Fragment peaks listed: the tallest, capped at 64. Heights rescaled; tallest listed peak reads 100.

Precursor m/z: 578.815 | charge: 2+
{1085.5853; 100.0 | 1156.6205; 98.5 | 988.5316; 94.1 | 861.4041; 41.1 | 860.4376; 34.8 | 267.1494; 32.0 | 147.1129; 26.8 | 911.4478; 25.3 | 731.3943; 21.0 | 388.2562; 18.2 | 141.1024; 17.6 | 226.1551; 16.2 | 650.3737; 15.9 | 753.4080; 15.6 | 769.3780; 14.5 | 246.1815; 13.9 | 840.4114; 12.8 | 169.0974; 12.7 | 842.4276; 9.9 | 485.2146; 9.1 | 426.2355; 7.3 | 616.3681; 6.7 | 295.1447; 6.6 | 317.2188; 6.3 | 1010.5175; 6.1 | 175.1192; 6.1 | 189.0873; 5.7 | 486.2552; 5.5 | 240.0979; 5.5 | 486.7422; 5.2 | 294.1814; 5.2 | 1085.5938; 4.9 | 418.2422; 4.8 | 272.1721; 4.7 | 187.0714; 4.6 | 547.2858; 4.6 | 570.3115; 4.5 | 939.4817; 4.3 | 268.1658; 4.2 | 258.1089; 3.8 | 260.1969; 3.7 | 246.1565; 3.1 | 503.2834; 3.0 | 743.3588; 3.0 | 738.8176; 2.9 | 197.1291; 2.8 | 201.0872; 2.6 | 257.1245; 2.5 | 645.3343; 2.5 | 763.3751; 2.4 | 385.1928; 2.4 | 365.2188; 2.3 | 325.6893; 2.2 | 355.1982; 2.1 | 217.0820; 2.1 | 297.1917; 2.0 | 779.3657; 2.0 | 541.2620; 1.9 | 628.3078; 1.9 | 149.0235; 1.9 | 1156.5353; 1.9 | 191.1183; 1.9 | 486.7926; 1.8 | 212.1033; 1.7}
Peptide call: APKEDIDAAVK
Match probability: 99%
Chemical formula: C50H85N13O18 | Explained intensity: 72% | Protein: Bifunctional glutamate/proline--tRNA ligase (Eprs1, Q8CGC7) | Protein positions: 772-782 | Order not fixed by the main ion series: none
Peaks accounted for:
141.1024 → a2
147.1129 → y1
169.0974 → b2
187.0714 → internal DA
226.1551 → internal PK
246.1815 → y2
258.1089 → internal DAA
297.1917 → b3
317.2188 → y3
355.1982 → internal PKE
385.1928 → b7++
388.2562 → y4
426.2355 → b4
486.2552 → y5-NH3
503.2834 → y5
541.2620 → b5
616.3681 → y6
731.3943 → y7
769.3780 → b7
840.4114 → b8
842.4276 → y8-H2O
860.4376 → y8
911.4478 → b9
988.5316 → y9
1010.5175 → b10
1085.5853 → y10
1156.6205 → precursor

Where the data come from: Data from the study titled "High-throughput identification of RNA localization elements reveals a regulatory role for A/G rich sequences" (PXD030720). Taxonomy: Mus musculus. Recorded for this sample: material: RNA pull-down eluate from differentiated neuronal cell lysate; extract: desthiobiotinylated RNA affinity purification. Protease for the digest: trypsin. Spectra from Q Exactive HF. Fragments with a clear isotope pattern were recalculated as singly charged ions.